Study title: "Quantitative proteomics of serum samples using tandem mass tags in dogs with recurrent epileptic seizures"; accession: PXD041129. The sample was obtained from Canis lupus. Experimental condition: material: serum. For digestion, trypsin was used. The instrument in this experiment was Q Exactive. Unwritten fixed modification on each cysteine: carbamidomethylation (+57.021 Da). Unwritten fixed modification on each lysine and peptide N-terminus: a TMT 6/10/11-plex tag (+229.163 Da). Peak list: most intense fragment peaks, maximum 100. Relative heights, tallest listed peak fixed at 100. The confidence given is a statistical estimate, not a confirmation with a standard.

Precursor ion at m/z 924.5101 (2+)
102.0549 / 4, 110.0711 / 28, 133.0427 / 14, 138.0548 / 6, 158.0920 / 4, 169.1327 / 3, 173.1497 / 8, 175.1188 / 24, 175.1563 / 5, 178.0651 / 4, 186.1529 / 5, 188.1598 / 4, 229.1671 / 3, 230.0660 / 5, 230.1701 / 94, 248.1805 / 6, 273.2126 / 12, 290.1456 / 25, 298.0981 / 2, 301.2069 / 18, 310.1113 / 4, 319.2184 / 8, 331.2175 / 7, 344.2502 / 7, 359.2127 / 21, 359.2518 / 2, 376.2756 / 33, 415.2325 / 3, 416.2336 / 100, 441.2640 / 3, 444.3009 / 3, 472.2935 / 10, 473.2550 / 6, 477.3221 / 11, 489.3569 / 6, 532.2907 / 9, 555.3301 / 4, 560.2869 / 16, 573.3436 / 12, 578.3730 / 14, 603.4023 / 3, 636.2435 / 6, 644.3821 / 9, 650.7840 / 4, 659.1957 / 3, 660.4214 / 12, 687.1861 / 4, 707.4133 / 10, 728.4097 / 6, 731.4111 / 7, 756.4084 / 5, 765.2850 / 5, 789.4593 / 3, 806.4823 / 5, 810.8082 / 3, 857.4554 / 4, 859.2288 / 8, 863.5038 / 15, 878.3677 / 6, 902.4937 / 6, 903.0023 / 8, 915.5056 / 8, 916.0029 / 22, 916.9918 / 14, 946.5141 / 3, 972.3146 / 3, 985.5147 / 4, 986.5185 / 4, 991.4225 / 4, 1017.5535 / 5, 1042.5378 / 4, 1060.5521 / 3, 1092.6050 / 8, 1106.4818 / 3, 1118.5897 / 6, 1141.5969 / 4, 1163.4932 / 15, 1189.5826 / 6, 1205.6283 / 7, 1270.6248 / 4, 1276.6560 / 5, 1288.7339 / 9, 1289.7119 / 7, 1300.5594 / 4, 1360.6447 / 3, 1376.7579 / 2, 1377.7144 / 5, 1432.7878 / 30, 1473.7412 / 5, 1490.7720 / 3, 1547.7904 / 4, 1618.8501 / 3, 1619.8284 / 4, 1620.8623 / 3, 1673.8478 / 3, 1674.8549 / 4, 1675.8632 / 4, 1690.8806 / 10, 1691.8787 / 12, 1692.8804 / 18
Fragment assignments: {"immonium E": 102.0549, "intact tag": 230.1701, "a1": 273.2126, "b1": 301.2069, "y1-17": 359.2518, "y1": 376.2756, "b2": 416.2336, "b3": 473.2550, "y2": 477.3221, "a4": 532.2907, "b4": 560.2869, "y3": 578.3730, "y4": 707.4133, "a6": 728.4097, "b6": 756.4084, "y5-17": 789.4593, "y5": 806.4823, "b7": 857.4554, "y6": 863.5038, "precursor-18(2+)": 915.5056, "precursor-17(2+)": 916.0029, "b8": 985.5147, "b8 iso1": 986.5185, "b9": 1042.5378, "y8": 1092.6050, "b10": 1141.5969, "y10": 1288.7339, "y12": 1432.7878}
Suggested sequence: ADGSPVTQGVETTK
Certainty: 99%
Next best: -
PTMs: only the fixed ones | Mass error: +0.8 ppm | Matched intensity: 48% | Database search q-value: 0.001 | Observed mass: 1847.006 Da